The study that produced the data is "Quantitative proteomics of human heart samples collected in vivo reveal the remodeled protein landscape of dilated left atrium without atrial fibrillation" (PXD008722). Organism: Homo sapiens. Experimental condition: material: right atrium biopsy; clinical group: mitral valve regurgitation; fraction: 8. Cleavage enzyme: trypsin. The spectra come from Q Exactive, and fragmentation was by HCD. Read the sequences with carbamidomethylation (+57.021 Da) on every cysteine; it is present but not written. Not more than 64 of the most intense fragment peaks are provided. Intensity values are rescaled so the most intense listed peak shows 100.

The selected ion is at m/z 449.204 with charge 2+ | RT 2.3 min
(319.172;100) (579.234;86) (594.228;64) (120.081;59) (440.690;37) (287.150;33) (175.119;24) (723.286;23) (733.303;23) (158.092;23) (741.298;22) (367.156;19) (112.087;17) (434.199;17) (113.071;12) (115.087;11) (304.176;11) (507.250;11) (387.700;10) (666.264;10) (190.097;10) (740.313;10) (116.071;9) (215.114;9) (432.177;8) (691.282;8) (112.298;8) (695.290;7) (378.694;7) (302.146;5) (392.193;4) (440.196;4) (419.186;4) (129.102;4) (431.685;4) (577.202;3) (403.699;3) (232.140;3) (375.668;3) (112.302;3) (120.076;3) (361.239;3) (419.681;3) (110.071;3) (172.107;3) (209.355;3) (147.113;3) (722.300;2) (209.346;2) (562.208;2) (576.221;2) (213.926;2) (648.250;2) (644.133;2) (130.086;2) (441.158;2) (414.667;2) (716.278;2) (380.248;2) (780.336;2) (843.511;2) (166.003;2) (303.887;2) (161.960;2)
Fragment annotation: 319.172 y3; 579.234 b4; 594.228 y5; 120.081 Imm-F; 440.690 prec-NH3++; 287.150 b2-NH3; 175.119 y1; 723.286 b6; 733.303 y6-NH3; 158.092 y1-NH3; 367.156 y6-NH3++; 112.087 Imm-R-NH3; 434.199 y4; 304.176 b2; 666.264 b5; 215.114 y2-NH3; 695.290 a6; 302.146 y3-NH3; 440.196 prec-H2O++; 577.202 y5-NH3; 232.140 y2; 375.668 y6++; 562.208 b4-NH3; 576.221 y5-H2O; 648.250 b5-H2O
Peptide: FRCDSGR (almost certain, 99%)
Modified residues: only the fixed ones
Formula: C35H56N14O12S
Calculated monoisotopic mass: 896.3923 Da
Bonds covered: 6 of 6
Species: Homo sapiens